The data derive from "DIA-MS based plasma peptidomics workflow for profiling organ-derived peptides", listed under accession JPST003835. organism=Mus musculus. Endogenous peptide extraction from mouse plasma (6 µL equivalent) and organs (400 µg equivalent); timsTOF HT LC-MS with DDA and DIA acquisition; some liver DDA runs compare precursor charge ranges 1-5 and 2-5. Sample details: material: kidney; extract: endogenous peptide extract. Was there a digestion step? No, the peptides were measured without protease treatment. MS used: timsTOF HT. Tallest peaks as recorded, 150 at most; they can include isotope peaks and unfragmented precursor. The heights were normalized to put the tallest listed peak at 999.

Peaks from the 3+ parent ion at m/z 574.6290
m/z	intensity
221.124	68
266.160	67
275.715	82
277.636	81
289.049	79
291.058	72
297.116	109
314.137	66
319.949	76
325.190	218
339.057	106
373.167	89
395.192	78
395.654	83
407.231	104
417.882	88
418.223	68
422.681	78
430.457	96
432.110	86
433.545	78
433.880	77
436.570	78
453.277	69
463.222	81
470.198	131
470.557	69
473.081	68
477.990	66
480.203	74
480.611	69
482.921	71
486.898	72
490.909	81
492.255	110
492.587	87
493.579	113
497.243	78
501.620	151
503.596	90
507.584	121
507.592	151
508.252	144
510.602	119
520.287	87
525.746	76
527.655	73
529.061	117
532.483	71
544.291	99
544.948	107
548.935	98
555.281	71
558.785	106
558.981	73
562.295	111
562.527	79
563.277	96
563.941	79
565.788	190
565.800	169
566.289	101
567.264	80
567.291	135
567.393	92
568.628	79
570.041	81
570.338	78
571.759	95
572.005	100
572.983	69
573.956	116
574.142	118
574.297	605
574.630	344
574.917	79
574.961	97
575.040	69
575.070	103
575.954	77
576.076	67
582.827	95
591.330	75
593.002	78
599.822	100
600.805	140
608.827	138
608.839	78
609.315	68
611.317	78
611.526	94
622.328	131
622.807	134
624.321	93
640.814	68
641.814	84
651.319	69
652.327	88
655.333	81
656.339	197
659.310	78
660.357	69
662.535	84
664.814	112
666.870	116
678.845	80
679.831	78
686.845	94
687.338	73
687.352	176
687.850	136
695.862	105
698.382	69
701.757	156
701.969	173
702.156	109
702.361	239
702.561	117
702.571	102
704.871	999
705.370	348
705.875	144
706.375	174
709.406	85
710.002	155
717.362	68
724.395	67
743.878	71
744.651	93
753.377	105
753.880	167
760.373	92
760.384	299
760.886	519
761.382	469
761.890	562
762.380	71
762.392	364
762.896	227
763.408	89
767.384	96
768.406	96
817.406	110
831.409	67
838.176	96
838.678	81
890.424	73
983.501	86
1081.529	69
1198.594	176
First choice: AQNPLSQADRPHQLF (confident)
PTMs: none
Precursor error: +0.4 ppm
Explained intensity: 27%
Bond coverage: 9 of 14
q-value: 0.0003
Source protein: Splicing factor 3B subunit 4 (Sf3b4, Q8QZY9)
Residues whose order the peaks leave open: A1-Q2, A8-R10, Q13-F15
Fragment assignments: 704.871 y12++, 761.890 y13++, 762.392 y13++ isotope, 705.370 y12++ isotope, 574.630 precursor+++, 762.896 y13++ 2nd isotope, 656.339 y11++, 1198.594 y10, 706.375 y12++ 3rd isotope, 753.880 y13-NH3++ isotope, 705.875 y12++ 2nd isotope, 492.255 y8++, 817.406 y14-NH3++, 297.116 b3-NH3, 695.862 y12-H2O++, 753.377 y13-NH3++, 407.231 y3, 544.291 y4, 574.961 precursor+++ isotope, 624.321 y5-NH3, 983.501 y8, 568.628 precursor-H2O+++, 611.317 b6, 1081.529 b10